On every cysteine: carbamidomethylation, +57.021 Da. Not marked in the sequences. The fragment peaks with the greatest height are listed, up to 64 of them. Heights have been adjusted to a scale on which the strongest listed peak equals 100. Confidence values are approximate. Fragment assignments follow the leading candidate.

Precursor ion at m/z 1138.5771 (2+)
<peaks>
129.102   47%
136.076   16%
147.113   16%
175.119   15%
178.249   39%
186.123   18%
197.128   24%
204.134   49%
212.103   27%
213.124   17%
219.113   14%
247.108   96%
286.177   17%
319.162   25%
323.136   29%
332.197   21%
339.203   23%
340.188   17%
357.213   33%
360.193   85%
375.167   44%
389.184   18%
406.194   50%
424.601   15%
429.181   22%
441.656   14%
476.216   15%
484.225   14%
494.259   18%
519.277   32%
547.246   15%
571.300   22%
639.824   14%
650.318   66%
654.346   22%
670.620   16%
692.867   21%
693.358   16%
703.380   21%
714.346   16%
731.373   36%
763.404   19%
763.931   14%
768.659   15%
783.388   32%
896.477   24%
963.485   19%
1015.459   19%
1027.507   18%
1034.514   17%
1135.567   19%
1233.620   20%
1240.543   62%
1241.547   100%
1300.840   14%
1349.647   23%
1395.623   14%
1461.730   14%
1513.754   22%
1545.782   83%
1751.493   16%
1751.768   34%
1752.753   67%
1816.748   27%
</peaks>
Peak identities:
- 147.11: y1+
- 204.13: y2+
- 319.16: y3+
- 406.19: y4+
- 519.28: y5+
- 650.32: y6+
- 763.40: y7+
- 963.49: y9+
- 1034.51: y10+
- 1135.57: y11+
- 1545.78: y15+
- 357.21: b3+
- 731.37: b6+
- 571.30: b10++
- 1513.75: b14+
- 129.10: y1-H2O+
- 186.12: y2-H2O+
- 339.20: b3-H2O+
- 340.19: b3-NH3+
- 714.35: b6-NH3+
- 703.38: a6+
- 360.19: YPV internal
- 375.17: PNY internal
- 136.08: Imm-Y
First choice: KVEPNYPVE[Methyl]ATAAEIMLSDGK
Probability correct: 85%
Alternatives: something else - 15%
PTMs: methylation on E9
Molecular formula: C100H162N24O34S
Error: -0.4 ppm
Matched intensity: 44%
Bonds covered: 12 of 20
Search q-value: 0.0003
Measured neutral mass: 2275.140 Da
Order taken from the database: K1-E3, P4-Y6, P7-A10, A13-E14

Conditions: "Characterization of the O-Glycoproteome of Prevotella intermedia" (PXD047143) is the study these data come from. Source organism: Prevotella intermedia ATCC 25611 = DSM 20706. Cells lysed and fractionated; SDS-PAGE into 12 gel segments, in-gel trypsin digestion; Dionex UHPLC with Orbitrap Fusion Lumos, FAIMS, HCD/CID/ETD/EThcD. Digestion: trypsin. Acquisition instrument: Orbitrap Fusion Lumos.